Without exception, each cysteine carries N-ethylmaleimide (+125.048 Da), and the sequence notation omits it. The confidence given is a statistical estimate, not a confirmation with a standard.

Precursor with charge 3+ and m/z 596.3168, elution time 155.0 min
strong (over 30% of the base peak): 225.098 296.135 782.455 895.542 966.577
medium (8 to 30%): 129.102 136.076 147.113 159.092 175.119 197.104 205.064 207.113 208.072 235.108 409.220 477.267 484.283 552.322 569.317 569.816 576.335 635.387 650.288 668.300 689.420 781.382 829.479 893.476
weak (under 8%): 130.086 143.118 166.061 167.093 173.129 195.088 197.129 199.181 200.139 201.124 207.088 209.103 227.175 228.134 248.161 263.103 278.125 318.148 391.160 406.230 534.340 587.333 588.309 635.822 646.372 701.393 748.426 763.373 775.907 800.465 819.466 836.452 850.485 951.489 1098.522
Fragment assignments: 147.113: y1 | 248.161: y2 | 406.230: y4 | 477.267: y5 | 576.335: y6 | 689.420: y7 | 836.452: y8 | 893.476: y9 | 646.372: y13++ | 668.300: b6 | 781.382: b7 | 951.489: b9 | 1098.522: b10 | 129.102: y1-H2O | 130.086: y1-NH3 | 829.479: y9-CH4SO | 587.333: y12-NH3++ | 701.393: y14-H2O++ | 650.288: b6-H2O | 763.373: b7-H2O | 318.148: int. IGM(+15.99)
Suggested sequence: ETHQTALIGM(+15.99)LVASATK
Match probability: 99%
Elemental formula: C76H131N21O26S
Error: -0.5 ppm
Bonds covered: 11 of 16
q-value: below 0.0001
Observed mass: 1785.929 Da
Order taken from the database: E1-Q4, T5-A6, S14-A15
Likely co-fragmented peptide: SHALFTIFVR (2+, m/z 595.84): 175.119: y1 | 225.098: b2 | 296.135: b3 | 409.220: b4 | 534.340: y4 | 635.387: y5 | 782.455: y6 | 895.542: y7 | 966.577: y8

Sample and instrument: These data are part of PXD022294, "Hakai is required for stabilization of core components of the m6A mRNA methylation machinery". Sample species: Drosophila melanogaster. Recorded for this sample: strain: S2R+; material: cells; genotype: control knockdown (lacZ dsRNA). Enzymatic digestion was performed using trypsin. Spectra from Q Exactive Plus, fragmentation method HCD.